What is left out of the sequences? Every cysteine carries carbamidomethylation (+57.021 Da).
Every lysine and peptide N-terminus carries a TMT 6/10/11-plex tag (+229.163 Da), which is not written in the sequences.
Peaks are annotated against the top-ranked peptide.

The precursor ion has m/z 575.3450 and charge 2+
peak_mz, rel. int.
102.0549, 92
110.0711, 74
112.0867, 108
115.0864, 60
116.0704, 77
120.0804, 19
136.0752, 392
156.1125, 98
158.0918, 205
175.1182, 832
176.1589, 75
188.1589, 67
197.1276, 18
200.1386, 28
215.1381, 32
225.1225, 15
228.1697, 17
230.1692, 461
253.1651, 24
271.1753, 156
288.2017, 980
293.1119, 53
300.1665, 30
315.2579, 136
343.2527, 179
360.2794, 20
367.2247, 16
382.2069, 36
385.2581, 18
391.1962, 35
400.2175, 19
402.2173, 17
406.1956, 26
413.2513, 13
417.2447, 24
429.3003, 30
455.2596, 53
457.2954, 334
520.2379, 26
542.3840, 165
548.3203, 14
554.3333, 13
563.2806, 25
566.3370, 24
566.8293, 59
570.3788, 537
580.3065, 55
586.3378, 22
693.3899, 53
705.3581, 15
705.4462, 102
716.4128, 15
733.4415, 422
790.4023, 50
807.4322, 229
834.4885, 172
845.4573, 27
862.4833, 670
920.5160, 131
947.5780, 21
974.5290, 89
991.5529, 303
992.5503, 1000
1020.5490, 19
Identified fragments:
- 175.1182: y1 +R
- 288.2017: y2 +L
- 417.2447: y3 +E
- 580.3065: y4 +Y
- 693.3899: y5 +L
- 807.4322: y6 +N
- 343.2527: b1 +L
- 457.2954: b2 +N
- 570.3788: b3 +L
- 733.4415: b4 +Y
- 862.4833: b5 +E
- 158.0918: y1-17
- 271.1753: y2-17
- 400.2175: y3-17
- 563.2806: y4-17
- 790.4023: y6-17
- 716.4128: b4-17
- 845.4573: b5-17
- 315.2579: a1
- 429.3003: a2
- 542.3840: a3
- 705.4462: a4
- 834.4885: a5
- 566.3370: p-18^2
- 566.8293: p-17^2
- 293.1119: internal YE
- 391.1962: internal NLY
- 406.1956: internal LYE
- 520.2379: internal NLYE
- 102.0549: immonium E
- 112.0867: immonium R-17
- 136.0752: immonium Y
- 230.1692: cleaved tag
Best hit: LNLYELR
Estimated confidence: 99%
Mods: only the fixed ones; Elemental formula: C50[13C]4H89N12[15N]O14; Precursor mass error: -0.2 ppm; Species: Nematostella vectensis; Observed mass: 1148.675 Da; Stretches of unproven order: none

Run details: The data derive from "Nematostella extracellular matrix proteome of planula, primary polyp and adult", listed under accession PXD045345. The biological source of the sample is Nematostella vectensis. Cleavage enzyme: trypsin. Recorded on Q Exactive.